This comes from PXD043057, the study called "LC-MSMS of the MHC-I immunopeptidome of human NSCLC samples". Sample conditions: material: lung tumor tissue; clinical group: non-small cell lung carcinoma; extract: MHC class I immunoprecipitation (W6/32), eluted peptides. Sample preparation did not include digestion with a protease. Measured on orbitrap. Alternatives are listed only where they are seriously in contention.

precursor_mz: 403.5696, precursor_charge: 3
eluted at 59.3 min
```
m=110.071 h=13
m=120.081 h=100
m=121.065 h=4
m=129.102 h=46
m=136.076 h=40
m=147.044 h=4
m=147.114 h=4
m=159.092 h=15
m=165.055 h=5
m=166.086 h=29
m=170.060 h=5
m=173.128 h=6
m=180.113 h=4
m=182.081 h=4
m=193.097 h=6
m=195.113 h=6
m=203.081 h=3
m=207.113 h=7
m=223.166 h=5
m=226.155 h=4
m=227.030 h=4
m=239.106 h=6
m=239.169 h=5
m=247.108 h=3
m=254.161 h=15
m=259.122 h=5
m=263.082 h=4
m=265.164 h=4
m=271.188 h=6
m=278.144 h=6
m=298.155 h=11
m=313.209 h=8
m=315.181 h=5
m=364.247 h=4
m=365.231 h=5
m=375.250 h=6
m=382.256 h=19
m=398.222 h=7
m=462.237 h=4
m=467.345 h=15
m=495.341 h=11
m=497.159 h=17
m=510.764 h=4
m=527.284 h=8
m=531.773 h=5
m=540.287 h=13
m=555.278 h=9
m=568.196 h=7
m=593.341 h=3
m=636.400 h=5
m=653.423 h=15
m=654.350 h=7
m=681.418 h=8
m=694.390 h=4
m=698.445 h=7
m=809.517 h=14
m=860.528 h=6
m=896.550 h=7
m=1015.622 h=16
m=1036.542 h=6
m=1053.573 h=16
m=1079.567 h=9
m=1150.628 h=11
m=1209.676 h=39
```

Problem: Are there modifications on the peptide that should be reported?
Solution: No modifications to list.

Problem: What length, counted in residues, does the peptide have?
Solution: The peptide is 9 residues long.

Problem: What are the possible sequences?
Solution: RPKLWKSFF (99%)

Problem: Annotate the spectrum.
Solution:
imm F 120.081
imm W 159.092
y1 166.086
b4-H2O++ 239.169
b2 254.161
b3-H2O 364.247
b3-NH3 365.231
b3 382.256
a4 467.345
b4 495.341
a5 653.423
b5 681.418
b6 809.517
b7 896.550

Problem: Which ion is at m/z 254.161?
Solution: The peak at m/z 254.161 comes from b2, that is, the first 2 residues (RP), charge 1+.

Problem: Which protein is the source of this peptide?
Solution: Coiled-coil and C2 domain-containing protein 2A (CC2D2A, Q9P2K1), residues 1458 to 1466.

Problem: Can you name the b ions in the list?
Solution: b2, b3, b4, b5, b6 and b7.

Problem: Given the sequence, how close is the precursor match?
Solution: Compared with the calculated m/z (403.5695), the error amounts to +0.3 ppm.